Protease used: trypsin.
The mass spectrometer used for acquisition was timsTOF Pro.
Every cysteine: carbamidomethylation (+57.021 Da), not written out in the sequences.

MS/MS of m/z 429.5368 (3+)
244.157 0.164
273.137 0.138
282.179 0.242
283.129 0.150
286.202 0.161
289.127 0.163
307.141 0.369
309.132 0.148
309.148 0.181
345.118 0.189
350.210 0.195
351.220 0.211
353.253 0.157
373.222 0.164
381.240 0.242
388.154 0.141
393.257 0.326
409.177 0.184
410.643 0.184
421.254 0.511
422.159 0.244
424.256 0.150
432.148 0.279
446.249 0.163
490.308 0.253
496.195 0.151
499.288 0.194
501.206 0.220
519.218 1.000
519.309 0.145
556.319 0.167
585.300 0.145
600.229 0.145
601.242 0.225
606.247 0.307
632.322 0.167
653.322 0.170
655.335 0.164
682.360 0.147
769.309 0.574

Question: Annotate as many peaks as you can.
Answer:
307.141: y2
422.159: y3
519.218: y4
606.247: y5
769.309: y6
282.179: b3
381.240: b4
501.206: y4-H2O
353.253: a4
421.254: internal-AIVH

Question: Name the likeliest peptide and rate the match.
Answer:
1. PAIVHYSPDCK 90%

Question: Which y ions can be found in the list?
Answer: y2, y3, y4, y5 and y6.